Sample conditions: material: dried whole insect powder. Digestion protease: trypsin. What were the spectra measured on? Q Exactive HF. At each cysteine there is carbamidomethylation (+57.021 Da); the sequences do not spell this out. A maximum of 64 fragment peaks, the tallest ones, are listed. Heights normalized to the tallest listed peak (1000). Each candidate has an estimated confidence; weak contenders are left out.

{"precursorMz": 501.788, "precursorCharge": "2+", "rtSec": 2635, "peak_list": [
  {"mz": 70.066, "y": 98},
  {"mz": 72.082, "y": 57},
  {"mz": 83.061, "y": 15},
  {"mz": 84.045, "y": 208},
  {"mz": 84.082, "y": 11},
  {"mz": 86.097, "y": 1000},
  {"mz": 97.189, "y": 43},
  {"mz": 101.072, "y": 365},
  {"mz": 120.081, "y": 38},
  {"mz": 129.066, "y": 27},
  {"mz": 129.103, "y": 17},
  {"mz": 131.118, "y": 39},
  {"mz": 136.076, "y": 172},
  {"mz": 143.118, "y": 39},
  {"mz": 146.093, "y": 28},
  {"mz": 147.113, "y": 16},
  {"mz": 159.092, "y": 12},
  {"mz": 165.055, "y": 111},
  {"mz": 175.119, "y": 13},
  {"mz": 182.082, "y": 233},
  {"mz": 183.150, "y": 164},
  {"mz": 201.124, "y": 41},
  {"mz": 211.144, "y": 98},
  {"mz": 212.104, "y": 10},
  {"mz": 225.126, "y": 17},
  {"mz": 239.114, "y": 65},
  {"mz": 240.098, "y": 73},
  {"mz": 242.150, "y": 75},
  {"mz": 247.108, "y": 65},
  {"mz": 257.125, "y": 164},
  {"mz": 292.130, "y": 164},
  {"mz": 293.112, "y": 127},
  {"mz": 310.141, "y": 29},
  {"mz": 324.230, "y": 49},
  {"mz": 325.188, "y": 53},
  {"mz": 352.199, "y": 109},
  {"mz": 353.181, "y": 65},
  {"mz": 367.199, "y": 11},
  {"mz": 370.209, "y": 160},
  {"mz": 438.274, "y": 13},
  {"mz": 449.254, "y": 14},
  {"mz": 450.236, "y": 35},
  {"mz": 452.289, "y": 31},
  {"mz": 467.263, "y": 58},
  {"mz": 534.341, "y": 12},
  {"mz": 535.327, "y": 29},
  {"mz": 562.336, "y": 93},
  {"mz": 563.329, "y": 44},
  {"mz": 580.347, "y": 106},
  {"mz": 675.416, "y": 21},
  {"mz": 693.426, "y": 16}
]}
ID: QQIPILQY (confidence 0.99)
Formula: C47H75N11O13
Theoretical neutral mass: 1001.5546 Da
Bonds covered: 6 of 7
From protein: Endocuticle structural glycoprotein Abd-2 (Abd-2, A0A222NTA3)
Location: 34-41
Neutral mass: 1001.561 Da
Residues whose order the peaks leave open: none
Ions assigned: 86.097 (immonium L/I) | 101.072 (a1) | 182.082 (y1) | 84.045 (immonium Q-17) | 136.076 (immonium Y) | 257.125 (b2) | 292.130 (y2-18) | 183.150 (int. IP-28) | 370.209 (b3) | 293.112 (y2-17) | 352.199 (b3-18) | 580.347 (b5) | 70.066 (immonium P) | 211.144 (int. IP) | 562.336 (b5-18) | 242.150 (int. QI) | 240.098 (b2-17) | 239.114 (b2-18) | 353.181 (b3-17) | 467.263 (b4) | 324.230 (int. IPI) | 450.236 (b4-17) | 452.289 (int. QIPI) | 310.141 (y2) | 675.416 (b6-18) | 693.426 (b6) | 449.254 (b4-18)